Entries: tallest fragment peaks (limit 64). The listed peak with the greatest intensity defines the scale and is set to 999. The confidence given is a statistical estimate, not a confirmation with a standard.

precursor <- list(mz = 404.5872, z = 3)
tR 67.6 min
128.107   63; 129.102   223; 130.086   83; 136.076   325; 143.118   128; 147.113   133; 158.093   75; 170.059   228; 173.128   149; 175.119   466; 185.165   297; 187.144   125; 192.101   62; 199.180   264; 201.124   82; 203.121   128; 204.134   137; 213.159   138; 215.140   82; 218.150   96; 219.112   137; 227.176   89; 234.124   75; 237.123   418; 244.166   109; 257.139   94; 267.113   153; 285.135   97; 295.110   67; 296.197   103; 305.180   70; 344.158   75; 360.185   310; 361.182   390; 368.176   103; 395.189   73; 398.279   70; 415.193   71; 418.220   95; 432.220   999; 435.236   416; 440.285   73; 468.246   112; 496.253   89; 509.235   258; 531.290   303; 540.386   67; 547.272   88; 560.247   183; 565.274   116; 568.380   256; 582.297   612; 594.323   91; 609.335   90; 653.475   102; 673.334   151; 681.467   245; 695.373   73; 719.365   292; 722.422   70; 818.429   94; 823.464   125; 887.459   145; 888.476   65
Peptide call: KLVGLGLVAGER (99%)
Elemental formula: C54H98N16O15; Monoisotopic mass: 1210.7398 Da; Precursor error: +0.0 ppm; Explained intensity: 29%; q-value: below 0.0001; Taxon: Cupriavidus metallidurans; Precursor neutral mass: 1210.740 Da; Order not fixed by the main ion series: K1-G4, L5-G6, G10-E11
Fragment matches:
175.119 y1
361.182 y3
432.220 y4
531.290 y5
398.279 b4
568.380 b6
681.467 b7
158.093 y1-17
344.158 y3-17
415.193 y4-17
257.139 y5-18(2+)
540.386 a6
653.475 a7

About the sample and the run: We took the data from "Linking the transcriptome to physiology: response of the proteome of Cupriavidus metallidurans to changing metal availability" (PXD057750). Sample from Cupriavidus metallidurans CH34. Experimental condition: medium: Tris-buffered mineral salt medium with sodium gluconate. The proteins were cleaved with trypsin. The peptide ions were fragmented by HCD; the mass spectrometer was Orbitrap Exploris 480.